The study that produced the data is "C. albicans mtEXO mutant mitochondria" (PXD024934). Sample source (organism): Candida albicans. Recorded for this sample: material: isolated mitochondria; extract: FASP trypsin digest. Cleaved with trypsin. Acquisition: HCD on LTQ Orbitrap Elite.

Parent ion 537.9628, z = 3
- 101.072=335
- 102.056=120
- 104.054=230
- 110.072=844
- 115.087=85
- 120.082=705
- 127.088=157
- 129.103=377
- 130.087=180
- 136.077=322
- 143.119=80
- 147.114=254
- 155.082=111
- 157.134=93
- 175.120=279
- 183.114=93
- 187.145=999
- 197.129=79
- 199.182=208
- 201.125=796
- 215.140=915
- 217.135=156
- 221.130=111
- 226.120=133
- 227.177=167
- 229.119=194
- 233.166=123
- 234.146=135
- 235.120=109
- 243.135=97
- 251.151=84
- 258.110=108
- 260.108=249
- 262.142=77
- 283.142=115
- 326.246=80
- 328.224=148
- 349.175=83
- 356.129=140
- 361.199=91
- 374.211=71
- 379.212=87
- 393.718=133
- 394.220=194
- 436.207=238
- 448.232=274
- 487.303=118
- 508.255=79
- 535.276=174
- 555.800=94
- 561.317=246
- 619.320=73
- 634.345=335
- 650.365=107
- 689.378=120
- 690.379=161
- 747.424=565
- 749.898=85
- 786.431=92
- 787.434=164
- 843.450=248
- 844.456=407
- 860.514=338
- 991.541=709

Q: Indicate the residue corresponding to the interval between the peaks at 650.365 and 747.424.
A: The separation is 97.059, consistent with proline (P) at residue mass 97.053.

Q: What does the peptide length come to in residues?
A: Its length is 13 residues.

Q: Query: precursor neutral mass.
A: From (m/z − 1.00728) × 3 we get 1610.867 Da.

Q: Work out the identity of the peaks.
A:
mz,ion
175.120,y1 +R
487.303,y4 +AQL
650.365,y5 +Y
747.424,y6 +P
374.211,y6++
991.541,y8 +PF
749.898,y12++
243.135,b2 +IE
215.140,a2
379.212,internal-QLH
508.255,internal-EQLH
101.072,imm Q
102.056,imm E
110.072,imm H
120.082,imm F
136.077,imm Y

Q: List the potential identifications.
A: IEQLHPFPYAQLR
Confidence: 99%
Looks chimeric with: TLLIVVSSDK [z=2] - y1 147.114, y2 262.142, b3 328.224, y3 349.175, y4 436.207, y5 535.276, y6 634.345, y8 860.514